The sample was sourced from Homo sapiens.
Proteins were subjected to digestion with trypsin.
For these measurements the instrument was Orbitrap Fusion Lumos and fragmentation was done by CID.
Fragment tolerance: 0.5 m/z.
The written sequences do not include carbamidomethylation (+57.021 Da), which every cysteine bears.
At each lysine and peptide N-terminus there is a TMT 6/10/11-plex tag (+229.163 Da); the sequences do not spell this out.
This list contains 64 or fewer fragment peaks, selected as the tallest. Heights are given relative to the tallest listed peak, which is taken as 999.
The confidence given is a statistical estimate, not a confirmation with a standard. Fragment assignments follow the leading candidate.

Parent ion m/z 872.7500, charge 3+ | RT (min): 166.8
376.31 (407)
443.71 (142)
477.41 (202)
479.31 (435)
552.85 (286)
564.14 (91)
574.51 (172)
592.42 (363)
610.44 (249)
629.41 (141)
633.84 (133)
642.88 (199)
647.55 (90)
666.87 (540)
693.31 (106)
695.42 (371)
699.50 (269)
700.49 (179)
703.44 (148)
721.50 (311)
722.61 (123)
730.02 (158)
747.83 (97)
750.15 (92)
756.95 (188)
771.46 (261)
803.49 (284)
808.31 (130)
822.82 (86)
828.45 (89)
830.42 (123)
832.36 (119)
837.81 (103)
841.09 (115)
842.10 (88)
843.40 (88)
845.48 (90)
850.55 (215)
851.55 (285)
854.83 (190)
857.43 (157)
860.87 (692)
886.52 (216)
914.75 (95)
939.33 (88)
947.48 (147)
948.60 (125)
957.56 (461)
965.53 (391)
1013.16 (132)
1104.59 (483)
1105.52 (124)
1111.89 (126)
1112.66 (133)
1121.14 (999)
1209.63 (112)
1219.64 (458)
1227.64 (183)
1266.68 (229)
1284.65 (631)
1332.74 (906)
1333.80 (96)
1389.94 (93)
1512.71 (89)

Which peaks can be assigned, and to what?
376.31 y1
477.41 y2
479.31 b8 2+
592.42 y3
610.44 b10 2+
629.41 b4
642.88 y9 2+
666.87 b11 2+
695.42 b12 2+
699.50 y10 2+
703.44 y4-H2O
721.50 y4
722.61 y4 isotope
756.95 y11 2+
771.46 b6
830.42 y12 2+
850.55 y5
886.52 b7
947.48 y6-H2O
957.56 b8
965.53 y6
1013.16 b17 2+
1104.59 b9
1105.52 b9 isotope
1112.66 y7
1121.14 b19 2+
1209.63 y8-H2O
1219.64 b10
1227.64 y8
1266.68 y9-H2O
1284.65 y9
1332.74 b11
1333.80 b11 isotope
1512.71 y11

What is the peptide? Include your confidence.
#1 GEVNAADAFDIGS(fo)FDEEDTK (90%)

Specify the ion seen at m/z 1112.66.
m/z 1112.66 is due to y7, that is, the last 7 residues (FDEEDTK), charge 1+.

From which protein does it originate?
Beta-adrenergic receptor kinase 1 (GRK2, P25098), residues 475 to 494; it is shared, with other genes numbering 1.

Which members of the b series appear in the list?
b4, b6, b7, b8, b9, b10, b11, b12, b17 and b19.

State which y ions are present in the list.
y1, y2, y3, y4, y5, y6, y7, y8, y9, y10, y11 and y12.